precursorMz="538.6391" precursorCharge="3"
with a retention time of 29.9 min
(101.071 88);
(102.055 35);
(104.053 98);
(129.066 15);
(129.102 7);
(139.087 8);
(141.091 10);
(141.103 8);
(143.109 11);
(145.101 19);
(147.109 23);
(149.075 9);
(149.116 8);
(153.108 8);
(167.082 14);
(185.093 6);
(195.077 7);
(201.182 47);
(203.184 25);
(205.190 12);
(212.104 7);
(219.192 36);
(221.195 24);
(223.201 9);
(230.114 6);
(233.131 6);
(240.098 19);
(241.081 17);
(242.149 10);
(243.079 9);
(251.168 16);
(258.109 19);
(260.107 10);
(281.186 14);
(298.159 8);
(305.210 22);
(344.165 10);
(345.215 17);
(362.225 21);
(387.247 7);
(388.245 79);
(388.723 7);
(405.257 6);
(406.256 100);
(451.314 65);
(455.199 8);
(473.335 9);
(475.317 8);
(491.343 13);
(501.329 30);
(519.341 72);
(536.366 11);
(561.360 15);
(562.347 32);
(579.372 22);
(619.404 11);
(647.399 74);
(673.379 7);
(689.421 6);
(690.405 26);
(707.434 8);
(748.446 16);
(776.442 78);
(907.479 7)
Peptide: [+304.2054]-TIQEMQQK[+304.2054] - 0.99
Chemical formula: C55[13C]14H120N18[15N]2O21S
Error: -7.0 ppm
Explained intensity: 58%
Cleavages seen: 7 of 7
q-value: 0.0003
Measured neutral mass: 1612.895 Da
Residues whose order the peaks leave open: none
Interpreted peaks: immonium Q (101.071); immonium E (102.055); immonium M (104.053); int(IQ) (242.149); int(MQ) (260.107); intact tag (305.210); b1+ (406.256); y1+ (451.314); a2+ (491.343); b2-H2O+ (501.329); b2+ (519.341); y2-H2O+ (561.360); y2-NH3+ (562.347); y2+ (579.372); a3+ (619.404); b3+ (647.399); y3-H2O+ (689.421); y3-NH3+ (690.405); y3+ (707.434); a4+ (748.446); b4+ (776.442); b5+ (907.479)

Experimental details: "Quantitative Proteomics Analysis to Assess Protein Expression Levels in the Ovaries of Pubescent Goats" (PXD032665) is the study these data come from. The analysed material came from Capra hircus. Experimental condition: strain: Anhui white goat; material: ovary; itraq mix: prepubertal and pubertal ovaries. Enzyme used for proteolysis: trypsin. The experiment used Q Exactive HF as its mass spectrometer.